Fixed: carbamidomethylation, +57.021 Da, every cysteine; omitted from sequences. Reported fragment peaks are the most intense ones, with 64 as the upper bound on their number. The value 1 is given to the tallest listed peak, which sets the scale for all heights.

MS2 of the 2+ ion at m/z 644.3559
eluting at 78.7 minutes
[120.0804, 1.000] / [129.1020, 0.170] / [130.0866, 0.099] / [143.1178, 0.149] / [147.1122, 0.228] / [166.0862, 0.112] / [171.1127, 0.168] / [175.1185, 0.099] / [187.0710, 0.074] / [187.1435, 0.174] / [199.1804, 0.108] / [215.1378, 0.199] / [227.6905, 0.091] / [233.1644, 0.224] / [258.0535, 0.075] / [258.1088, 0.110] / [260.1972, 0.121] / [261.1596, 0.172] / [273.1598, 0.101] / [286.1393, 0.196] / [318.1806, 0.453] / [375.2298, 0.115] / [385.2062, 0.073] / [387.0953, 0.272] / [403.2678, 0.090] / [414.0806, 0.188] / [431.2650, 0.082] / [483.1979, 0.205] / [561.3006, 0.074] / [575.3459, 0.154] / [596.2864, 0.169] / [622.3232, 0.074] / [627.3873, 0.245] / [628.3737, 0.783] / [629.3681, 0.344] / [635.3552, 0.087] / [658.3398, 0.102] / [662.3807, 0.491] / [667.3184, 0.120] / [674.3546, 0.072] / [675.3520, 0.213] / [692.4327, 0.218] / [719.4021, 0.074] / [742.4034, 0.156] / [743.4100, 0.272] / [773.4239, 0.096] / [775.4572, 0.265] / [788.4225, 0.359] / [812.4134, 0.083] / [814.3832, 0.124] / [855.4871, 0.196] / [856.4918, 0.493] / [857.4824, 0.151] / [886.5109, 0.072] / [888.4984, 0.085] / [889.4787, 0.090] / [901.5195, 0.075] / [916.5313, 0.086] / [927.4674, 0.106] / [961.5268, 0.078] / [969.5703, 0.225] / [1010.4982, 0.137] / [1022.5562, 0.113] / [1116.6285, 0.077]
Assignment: (-18.01)-EFSHIAFLTIK, 50%
Neutral mass: 1286.697 Da
Ions assigned: 120.0804: imm(F), 147.1122: y1, 692.4327: y6, 483.1979: b4, 129.1020: y1-H2O, 596.2864: b5, 1010.4982: b9-H2O, 814.3832: b7, 260.1972: y2, 667.3184: b6, 927.4674: b8, 130.0866: y1-NH3, 403.2678: y7^2, 635.3552: precursor-H2O^2

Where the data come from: This one is from Homo sapiens. Conditions of this sample: material: colon biopsy tissue; clinical group: severe ulcerative colitis; treatment: none (no infliximab history). The proteins were cleaved with trypsin. Tandem mass spectra were obtained on Orbitrap Exploris 480 by means of HCD fragmentation.